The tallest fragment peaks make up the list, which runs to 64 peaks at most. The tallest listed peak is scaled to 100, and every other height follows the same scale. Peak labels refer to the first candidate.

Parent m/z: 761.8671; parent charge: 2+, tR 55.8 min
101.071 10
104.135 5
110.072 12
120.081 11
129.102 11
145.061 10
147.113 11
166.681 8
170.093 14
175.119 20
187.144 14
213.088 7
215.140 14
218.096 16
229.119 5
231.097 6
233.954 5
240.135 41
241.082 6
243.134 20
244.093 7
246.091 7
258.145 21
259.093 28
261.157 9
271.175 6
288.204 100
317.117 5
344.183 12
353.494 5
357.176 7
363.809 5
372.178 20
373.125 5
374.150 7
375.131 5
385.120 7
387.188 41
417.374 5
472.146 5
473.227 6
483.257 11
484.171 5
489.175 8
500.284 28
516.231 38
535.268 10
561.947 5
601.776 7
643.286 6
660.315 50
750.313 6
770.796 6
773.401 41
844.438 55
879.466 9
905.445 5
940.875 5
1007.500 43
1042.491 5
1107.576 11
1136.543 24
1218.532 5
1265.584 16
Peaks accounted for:
mz,ion
175.119,y1 +R
288.204,y2 +L
500.284,y4 +PD
660.315,y5 +C[Carbamidomethyl]
773.401,y6 +I
844.438,y7 +A
1007.500,y8 +Y
1136.543,y9 +E
1265.584,y10 +E
145.061,b1 +[Carbamyl]-T
258.145,b2 +I
387.188,b3 +E
516.231,b4 +E
271.175,y2-NH3
483.257,y4-NH3
643.286,y5-NH3
240.135,b2-H2O
213.088,int. PD
215.140,int. IE-CO
229.119,int. DL
231.097,int. EE-CO
241.082,int. EE-H2O
243.134,int. IE
259.093,int. EE
372.178,int. IEE
Proposed sequence: [Carbamyl]-TIEEYAIC[Carbamidomethyl]PDLR
Reliability: confident
Mods: carbamylation on the N-terminus and carbamidomethylation on C8 | Monoisotopic mass: 1521.7133 Da | Mass error: +4.1 ppm | Explained intensity: 69% | From protein: Phosphoglucomutase-like protein 5 (PGM5, Q15124) | Protein's organism: Homo sapiens | Observed mass: 1521.720 Da

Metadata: Material from Homo sapiens was analysed. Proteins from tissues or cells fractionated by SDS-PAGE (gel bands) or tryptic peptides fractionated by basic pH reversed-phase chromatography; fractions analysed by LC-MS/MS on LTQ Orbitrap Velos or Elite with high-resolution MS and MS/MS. Sample conditions: clinical group: histologically normal; time: adult; material: esophagus; extract: basic reversed-phase peptide fractionation; method: basic reversed-phase fractionation, LTQ Orbitrap Velos; fraction: 02. Proteins were proteolysed with trypsin. How were the ions fragmented? By HCD.